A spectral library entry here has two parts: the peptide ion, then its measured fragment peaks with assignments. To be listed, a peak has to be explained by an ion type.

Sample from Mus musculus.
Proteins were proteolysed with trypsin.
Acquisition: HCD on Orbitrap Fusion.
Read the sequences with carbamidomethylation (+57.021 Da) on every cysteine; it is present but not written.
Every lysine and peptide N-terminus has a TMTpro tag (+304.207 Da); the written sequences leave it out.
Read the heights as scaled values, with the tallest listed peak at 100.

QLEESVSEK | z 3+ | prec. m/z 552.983
101.071	5	Q immonium
102.055	23	E immonium
159.113	7	int. SV-CO
187.108	5	int. SV
189.087	9	int. ES-CO
199.071	10	int. ES-H2O
217.082	9	int. ES
241.082	9	int. EE-H2O
259.093	6	int. EE
281.681	9	y2-H2O++
305.215	24	cleaved tag
405.280	5	a1
433.275	60	b1
451.322	100	y1
518.364	5	a2
546.359	63	b2
562.354	8	y2-H2O
580.364	33	y2
647.404	5	a3
667.397	95	y3
675.402	61	b3
766.469	5	y4
776.447	6	a4
804.444	39	b4
853.494	6	y5
863.487	5	a5
873.466	66	b5-H2O
891.475	38	b5
Match confidence: very strong

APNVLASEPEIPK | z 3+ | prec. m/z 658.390
102.055	3	E immonium
199.071	2	int. SE-H2O
199.108	11	int. EP-CO
209.092	2	int. EP-H2O
212.103	3	int. PN
217.082	2	int. SE
227.103	41	int. EP
274.691	10	y2++
305.216	6	cleaved tag
311.172	3	int. PNV
331.233	2	y3++
340.187	8	int. PEI
348.258	3	a1
376.253	25	b1
424.257	1	int. PNVL
444.281	1	y5++
451.322	16	y1
548.375	100	y2
587.349	45	b3
661.459	7	y3
686.418	60	b4
771.505	1	a5
790.502	2	y4
799.501	14	b5
869.537	1	y5-H2O
870.539	10	b6
887.554	21	y5
939.559	4	b7-H2O
957.572	5	b7
1058.621	2	a8
1068.603	5	b8-H2O
1086.613	9	b8
1312.707	1	b10
Match confidence: very strong